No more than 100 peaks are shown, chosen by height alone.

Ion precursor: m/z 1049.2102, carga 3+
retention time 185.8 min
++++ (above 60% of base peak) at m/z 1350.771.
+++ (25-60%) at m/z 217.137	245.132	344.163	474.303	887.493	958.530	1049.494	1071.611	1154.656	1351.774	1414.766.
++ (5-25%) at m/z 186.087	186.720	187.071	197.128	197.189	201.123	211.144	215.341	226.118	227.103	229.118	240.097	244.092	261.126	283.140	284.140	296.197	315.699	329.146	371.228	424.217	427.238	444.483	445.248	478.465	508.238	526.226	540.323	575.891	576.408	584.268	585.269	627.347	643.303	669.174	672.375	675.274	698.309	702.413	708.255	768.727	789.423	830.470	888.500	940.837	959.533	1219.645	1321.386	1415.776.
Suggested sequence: MIVTINPATGEQLAEYPVM(ox)IAGQIDSVLR
Confidence in the match: 90%
Modifications: oxidation on M19
Explained intensity: 67%
Backbone bonds with an ion: 11 of 28
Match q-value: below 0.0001
Species: Chlorobaculum tepidum
Interpreted peaks: 1350.771 is y13-CH4SO, 887.493 is y8, 958.530 is y9, 1351.774 is y13-CH4SO M+1, 474.303 is y4, 1414.766 is y13, 245.132 is b2, 217.137 is a2, 1071.611 is y10, 344.163 is int(PVM(ox)), 1154.656 is y11-CH4SO, 427.238 is b4-H2O, 584.268 is int(PATGEQ), 1415.776 is y13 M+1, 702.413 is y6, 197.128 is int(PV), 540.323 is b5-H2O, 830.470 is y7, 959.533 is y9 M+1, 283.140 is int(NPA), 261.126 is int(M(ox)I), 201.123 is int(VT), 789.423 is y14++, 445.248 is b4, 888.500 is y8 M+1, 585.269 is int(PATGEQ) M+1, 672.375 is b6, 229.118 is int(ID), 187.071 is int(GE), 186.087 is int(GQ)

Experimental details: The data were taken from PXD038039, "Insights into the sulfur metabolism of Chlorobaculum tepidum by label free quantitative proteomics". This sample is of Chlorobaculum tepidum TLS origin. Proteins were digested with trypsin. Ion dissociation was performed by HCD.